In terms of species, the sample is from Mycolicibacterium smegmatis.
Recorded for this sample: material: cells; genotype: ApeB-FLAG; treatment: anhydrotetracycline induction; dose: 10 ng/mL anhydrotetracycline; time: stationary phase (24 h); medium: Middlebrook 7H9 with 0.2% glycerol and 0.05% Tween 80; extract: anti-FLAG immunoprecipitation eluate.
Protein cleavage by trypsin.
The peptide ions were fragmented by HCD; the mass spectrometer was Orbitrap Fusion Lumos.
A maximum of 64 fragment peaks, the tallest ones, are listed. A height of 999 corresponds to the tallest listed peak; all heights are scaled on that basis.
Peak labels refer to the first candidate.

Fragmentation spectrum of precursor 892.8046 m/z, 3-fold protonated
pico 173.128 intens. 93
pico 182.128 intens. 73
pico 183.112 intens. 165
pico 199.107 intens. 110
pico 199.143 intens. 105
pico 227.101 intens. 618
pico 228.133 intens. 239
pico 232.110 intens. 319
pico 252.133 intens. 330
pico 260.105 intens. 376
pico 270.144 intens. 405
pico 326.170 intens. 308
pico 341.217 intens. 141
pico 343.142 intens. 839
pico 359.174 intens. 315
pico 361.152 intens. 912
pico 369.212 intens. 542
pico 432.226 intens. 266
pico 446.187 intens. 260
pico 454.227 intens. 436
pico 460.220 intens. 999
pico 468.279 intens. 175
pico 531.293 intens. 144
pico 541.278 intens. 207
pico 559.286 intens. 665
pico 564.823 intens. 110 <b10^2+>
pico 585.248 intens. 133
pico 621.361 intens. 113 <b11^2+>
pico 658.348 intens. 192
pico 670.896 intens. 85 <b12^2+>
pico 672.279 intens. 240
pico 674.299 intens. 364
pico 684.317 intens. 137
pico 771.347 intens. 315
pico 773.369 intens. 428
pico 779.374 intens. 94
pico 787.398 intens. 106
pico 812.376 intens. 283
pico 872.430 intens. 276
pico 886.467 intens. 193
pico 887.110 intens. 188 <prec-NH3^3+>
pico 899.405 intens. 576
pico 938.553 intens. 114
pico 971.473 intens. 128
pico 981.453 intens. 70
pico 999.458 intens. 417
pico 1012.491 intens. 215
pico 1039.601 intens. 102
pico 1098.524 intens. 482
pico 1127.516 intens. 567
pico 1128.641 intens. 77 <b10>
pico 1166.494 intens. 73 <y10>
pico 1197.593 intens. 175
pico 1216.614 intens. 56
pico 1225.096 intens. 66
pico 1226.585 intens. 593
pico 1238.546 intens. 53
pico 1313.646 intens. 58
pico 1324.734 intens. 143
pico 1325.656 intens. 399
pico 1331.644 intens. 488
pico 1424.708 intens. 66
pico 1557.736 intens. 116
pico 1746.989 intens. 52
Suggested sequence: GYTLRLPLDVLVVASANPEDYTNR
Estimated confidence: 60%